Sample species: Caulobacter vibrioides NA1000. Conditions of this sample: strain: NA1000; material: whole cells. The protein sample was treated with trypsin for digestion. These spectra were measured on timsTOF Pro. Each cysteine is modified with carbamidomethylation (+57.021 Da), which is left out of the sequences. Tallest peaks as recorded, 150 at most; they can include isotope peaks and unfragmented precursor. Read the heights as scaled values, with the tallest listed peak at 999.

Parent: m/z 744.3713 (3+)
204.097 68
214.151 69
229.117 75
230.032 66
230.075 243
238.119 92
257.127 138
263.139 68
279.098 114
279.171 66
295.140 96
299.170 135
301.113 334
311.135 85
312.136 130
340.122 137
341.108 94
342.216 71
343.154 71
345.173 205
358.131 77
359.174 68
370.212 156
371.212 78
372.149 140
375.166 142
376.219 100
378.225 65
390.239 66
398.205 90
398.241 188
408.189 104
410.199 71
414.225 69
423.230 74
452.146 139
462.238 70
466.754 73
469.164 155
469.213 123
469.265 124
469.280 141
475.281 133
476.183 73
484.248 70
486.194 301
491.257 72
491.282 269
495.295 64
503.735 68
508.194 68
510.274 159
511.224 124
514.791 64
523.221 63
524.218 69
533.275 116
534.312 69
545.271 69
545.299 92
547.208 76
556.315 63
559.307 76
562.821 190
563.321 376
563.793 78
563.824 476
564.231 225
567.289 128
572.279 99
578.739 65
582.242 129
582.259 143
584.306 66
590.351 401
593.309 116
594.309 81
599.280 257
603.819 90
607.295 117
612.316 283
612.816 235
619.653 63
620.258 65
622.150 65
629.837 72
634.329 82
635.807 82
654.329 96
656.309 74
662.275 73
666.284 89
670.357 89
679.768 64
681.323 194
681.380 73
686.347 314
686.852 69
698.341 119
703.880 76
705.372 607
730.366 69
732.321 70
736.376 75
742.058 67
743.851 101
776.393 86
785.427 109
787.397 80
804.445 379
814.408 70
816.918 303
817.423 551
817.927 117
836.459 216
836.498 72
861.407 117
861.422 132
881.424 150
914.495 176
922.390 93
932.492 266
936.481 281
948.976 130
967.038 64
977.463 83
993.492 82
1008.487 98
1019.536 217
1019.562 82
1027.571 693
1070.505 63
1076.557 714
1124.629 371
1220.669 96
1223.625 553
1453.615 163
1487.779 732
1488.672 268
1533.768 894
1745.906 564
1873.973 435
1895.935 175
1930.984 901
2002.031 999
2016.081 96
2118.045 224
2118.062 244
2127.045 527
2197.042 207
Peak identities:
390.239 y3
491.282 y4
590.351 y5
705.372 y6
804.445 y7
932.492 y8
466.754 y8^2
1019.536 y9
510.274 y9^2
1076.557 y10
1223.625 y11
612.316 y11^2
1533.768 y13
816.918 y14^2
1745.906 y15
1873.973 y16
1930.984 y17
2002.031 y18
230.075 b2
301.113 b3
358.131 b4
486.194 b5
599.280 b6
698.341 b7
861.407 b8
1008.487 b9
914.495 y8-18
340.122 b4-18
341.108 b4-17
469.164 b5-17
582.259 b6-17
681.323 b7-17
263.139 int. VY
299.170 int. GQL
372.149 int. DAGQ
398.241 int. GQLV
612.816 y11^2 M+1
817.423 y14^2 M+1
817.927 y14^2 M+2
Call: NDAGQLVYFFGSQVDVTDKK 0.99
Calculated monoisotopic mass: 2230.0906 Da | Share of listed intensity explained: 46% | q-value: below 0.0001 | Protein match: Photosensory histidine protein kinase LovK (lovK, A0A0H3C379) | Order not fixed by the main ion series: N1-D2, D18-K20